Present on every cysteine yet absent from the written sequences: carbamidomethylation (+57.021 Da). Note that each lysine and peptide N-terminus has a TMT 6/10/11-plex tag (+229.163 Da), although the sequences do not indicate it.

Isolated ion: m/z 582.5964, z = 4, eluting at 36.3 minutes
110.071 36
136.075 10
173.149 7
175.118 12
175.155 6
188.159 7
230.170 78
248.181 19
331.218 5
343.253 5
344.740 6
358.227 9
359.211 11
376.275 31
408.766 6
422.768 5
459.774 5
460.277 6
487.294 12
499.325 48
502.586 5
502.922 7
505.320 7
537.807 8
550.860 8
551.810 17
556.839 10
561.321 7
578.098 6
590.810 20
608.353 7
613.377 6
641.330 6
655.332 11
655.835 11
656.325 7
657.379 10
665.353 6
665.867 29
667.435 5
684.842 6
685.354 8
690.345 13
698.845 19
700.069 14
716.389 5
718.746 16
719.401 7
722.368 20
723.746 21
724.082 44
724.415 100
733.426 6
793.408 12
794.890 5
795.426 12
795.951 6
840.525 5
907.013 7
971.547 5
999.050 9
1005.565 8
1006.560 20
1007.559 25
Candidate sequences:
  EKQEEIDTYKK - 0.99
Molecular formula: C93[13C]16H179N19[15N]4O31 | Theoretical neutral mass: 2326.3556 Da | Mass error: +0.4 ppm | Matched intensity: 31% | Backbone bonds with an ion: 8 of 10 | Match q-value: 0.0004 | Protein match: ELKS/Rab6-interacting/CAST family member 1 (Erc1, Q99MI1) | Neutral mass: 2326.356 Da | Order taken from the database: K2-Q3, Y9-K10
Peak identities: Imm-Y 136.08 | cleaved tag 230.17 | a(1) 331.22 | b(1) 359.21 | y(1) 376.28 | b(3)^2 422.77 | b(4)^2 487.29 | y(4)^2 499.33 | b(5)^2 551.81 | y(5)^2 556.84 | p-H2O^4 578.10 | b(6)^2 608.35 | y(6)^2 613.38 | b(7)^2 665.87 | b(8)^2 716.39

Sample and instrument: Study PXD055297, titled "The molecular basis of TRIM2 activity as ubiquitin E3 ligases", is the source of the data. Organisms in this study: Homo sapiens and Mus musculus. Conditions of this sample: method: TMT isobaric labelling, high pH reversed-phase fractionation, nanoLC-MS/MS DDA; fraction: fraction 11. Digestion was done with trypsin. Acquired with HCD fragmentation.